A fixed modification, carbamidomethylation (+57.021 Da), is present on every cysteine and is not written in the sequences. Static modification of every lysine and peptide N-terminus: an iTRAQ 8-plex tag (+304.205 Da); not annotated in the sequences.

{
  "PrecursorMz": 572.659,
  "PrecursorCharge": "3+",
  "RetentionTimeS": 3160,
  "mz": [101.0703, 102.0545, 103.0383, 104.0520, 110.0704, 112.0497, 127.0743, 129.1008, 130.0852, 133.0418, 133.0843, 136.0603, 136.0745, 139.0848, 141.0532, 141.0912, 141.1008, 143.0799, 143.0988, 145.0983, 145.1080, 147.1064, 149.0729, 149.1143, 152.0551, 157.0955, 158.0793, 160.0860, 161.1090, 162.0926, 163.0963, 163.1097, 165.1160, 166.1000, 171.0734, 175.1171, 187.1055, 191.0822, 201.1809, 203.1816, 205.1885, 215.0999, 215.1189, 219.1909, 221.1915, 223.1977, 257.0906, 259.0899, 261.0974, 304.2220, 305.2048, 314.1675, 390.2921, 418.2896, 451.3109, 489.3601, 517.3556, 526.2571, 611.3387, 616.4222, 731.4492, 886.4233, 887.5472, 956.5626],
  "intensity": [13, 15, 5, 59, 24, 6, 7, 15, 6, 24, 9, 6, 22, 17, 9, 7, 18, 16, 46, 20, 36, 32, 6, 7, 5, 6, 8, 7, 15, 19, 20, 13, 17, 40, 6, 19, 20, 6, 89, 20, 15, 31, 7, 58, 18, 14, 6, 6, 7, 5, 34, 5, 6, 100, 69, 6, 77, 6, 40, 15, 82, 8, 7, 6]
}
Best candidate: LVVDVGSMCK
Probability correct: 99%
Chemical formula: C60[13C]14H130N18[15N]2O21S2
Calculated monoisotopic mass: 1714.9571 Da
Bonds covered: 7 of 9
Source protein: Cytosol aminopeptidase (S-Lap3, Q961W5)
Residues: 397-406
Protein's organism: Drosophila melanogaster
Stretches of unproven order: G6-M8
Ion assignments:
ion	m/z
M immonium	104.0520
C(cam) immonium	133.0418
intact tag	305.2048
int(VVD)	314.1675
a1	390.2921
b1	418.2896
y1	451.3109
a2	489.3601
b2	517.3556
y2	611.3387
b3	616.4222
b4	731.4492
y5	886.4233
b7-H2O	956.5626

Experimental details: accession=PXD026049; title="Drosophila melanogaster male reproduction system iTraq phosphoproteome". The sample was sourced from Drosophila melanogaster. Sample details: material: male reproductive system (testis, accessory gland, ejaculatory duct, ejaculatory bulb); extract: TiO2 phosphopeptide enrichment; mixed conditions: Wolbachia wMel-infected and uninfected males, 3 replicates each. The digesting enzyme was trypsin. Measured on Q Exactive HF (HCD).